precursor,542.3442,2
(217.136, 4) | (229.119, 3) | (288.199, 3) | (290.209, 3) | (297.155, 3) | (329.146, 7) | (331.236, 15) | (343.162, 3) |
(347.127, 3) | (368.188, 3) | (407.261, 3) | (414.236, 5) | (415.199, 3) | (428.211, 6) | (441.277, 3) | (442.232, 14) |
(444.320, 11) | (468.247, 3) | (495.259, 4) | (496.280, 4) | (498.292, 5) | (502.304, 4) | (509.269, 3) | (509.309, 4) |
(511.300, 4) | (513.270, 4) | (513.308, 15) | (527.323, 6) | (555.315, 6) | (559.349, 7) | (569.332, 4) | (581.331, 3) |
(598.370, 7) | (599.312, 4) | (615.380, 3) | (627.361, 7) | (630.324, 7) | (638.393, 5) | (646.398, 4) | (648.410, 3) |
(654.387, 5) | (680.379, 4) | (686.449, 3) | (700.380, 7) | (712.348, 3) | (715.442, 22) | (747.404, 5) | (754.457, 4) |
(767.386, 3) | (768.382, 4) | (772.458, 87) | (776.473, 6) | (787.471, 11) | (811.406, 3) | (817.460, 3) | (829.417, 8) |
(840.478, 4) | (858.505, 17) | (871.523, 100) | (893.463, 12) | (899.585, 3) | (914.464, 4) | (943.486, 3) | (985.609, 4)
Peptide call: VIVGGVDLLAK (99%)
Mods: none
Formula: C50H90N12O14
Theoretical neutral mass: 1082.6699 Da
Mass error: +3.6 ppm
Share of listed intensity explained: 49%
Bonds covered: 6 of 10
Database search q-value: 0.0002
From protein: Kinesin-like protein KIF3A (KIF3A, Q9Y496)
Position in protein: 479-489
Organism: Homo sapiens
Precursor neutral mass: 1082.674 Da
Order not shown by the fragments: V1-I2, G5-V6, L9-K11
Annotation: y3 = 331.24, y4 = 444.32, y5 = 559.35, y7 = 715.44, y8 = 772.46, y9 = 871.52, y8-H2O = 754.46, internal DL = 229.12, internal GGVD = 329.15, internal VDLL = 441.28

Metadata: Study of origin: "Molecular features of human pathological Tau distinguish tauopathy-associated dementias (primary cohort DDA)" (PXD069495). This sample is of Homo sapiens origin. Experimental condition: material: cerebral cortex; clinical group: Alzheimer disease; extract: sarkosyl-insoluble fraction. Protease used: trypsin. Which instrument? timsTOF Pro.